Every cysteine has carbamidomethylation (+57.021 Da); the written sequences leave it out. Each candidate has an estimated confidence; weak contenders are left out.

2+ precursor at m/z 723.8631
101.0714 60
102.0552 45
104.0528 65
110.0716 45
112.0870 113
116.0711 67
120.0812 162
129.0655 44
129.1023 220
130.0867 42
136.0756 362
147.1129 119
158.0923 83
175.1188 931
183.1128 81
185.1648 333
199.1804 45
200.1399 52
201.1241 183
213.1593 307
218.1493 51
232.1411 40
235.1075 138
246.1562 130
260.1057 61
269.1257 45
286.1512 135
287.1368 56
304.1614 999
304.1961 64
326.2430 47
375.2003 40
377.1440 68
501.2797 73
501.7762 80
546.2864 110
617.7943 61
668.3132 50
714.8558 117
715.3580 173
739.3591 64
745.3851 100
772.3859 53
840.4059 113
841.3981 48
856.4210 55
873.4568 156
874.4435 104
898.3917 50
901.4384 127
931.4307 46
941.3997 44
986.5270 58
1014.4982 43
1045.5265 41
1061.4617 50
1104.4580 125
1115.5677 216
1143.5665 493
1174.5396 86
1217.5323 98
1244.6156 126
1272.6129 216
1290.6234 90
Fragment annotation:
| m/z | ion |
|---|---|
| 175.1188 | y1 |
| 304.1614 | y2 |
| 546.2864 | y4 |
| 617.7943 | y9(2+) |
| 213.1593 | b2 |
| 326.2430 | b3 |
| 901.4384 | b7 |
| 1143.5665 | b9 |
| 1272.6129 | b10 |
| 158.0923 | y1-NH3 |
| 286.1512 | y2-H2O |
| 287.1368 | y2-NH3 |
| 941.3997 | y7-NH3 |
| 1104.4580 | y8-NH3 |
| 1217.5323 | y9-NH3 |
| 185.1648 | a2 |
| 1115.5677 | a9 |
| 1244.6156 | a10 |
| 714.8558 | parent-H2O(2+) |
| 715.3580 | parent-NH3(2+) |
| 102.0552 | Imm-E |
| 112.0870 | Imm-R-NH3 |
| 120.0812 | Imm-F |
| 136.0756 | Imm-Y |
Putative IDs:
1. VLLYFNEIEER plus a sodium ion in place of a proton (+21.982 Da), site not determined: good, 90%
Protein's organism: Salmo salar
Neutral mass: 1445.712 Da

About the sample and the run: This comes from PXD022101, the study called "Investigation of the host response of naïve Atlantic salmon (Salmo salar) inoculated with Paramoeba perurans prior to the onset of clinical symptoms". Organism(s): Salmo salar. The sample: material: blood serum. Protease used: trypsin. Instrument = Q Exactive; fragmentation = HCD.